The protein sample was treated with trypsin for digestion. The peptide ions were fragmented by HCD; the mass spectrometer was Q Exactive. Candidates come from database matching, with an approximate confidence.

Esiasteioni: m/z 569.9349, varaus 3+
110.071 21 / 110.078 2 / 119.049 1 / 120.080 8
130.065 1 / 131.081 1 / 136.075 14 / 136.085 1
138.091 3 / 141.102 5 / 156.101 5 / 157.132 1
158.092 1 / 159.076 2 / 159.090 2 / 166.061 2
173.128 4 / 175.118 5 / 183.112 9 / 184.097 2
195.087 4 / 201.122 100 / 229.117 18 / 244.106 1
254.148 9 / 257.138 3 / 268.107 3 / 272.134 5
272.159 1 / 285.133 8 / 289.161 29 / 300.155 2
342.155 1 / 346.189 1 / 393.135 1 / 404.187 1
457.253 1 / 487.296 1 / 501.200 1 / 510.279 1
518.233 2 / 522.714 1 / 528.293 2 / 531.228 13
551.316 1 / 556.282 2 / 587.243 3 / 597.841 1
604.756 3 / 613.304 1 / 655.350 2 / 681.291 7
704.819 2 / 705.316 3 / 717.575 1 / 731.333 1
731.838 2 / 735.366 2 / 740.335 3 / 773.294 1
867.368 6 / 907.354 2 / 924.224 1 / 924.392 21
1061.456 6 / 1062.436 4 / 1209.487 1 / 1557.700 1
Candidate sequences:
#1 DLASLFHGWYNDNR | 99%
Modified residues: none
Chemical formula: C77H106N22O23
Monoisotopic mass: 1706.7801 Da
Precursor error: +1.6 ppm
Intensity explained: 79%
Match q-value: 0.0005
Observed mass: 1706.783 Da
Order not shown by the fragments: D1-L2, S4-L5
Marked peaks:
- 201.122: a2
- 289.161: y2
- 924.392: y7
- 110.071: immonium H
- 229.117: b2
- 136.075: immonium Y
- 531.228: y8++
- 120.080: immonium F
- 285.133: internal FH
- 681.291: y5
- 1061.456: y8
- 867.368: y6
- 272.134: y2-NH3
- 175.118: y1
- 195.087: internal HG
- 740.335: y12++
- 705.316: y11++ M+1
- 604.756: y9++
- 257.138: internal FH-CO
- 704.819: y11++
- 518.233: y4
- 300.155: b3
- 159.076: internal AS
- 159.090: immonium W
- 731.838: y12-H2O++ M+1
- 342.155: internal FHG
- 272.159: a3
- 731.333: y12-H2O++
- 244.106: internal GW
- 404.187: y3
- 158.092: y1-NH3
- 501.200: y4-NH3
- 131.081: internal AS-CO
- 522.714: y8-NH3++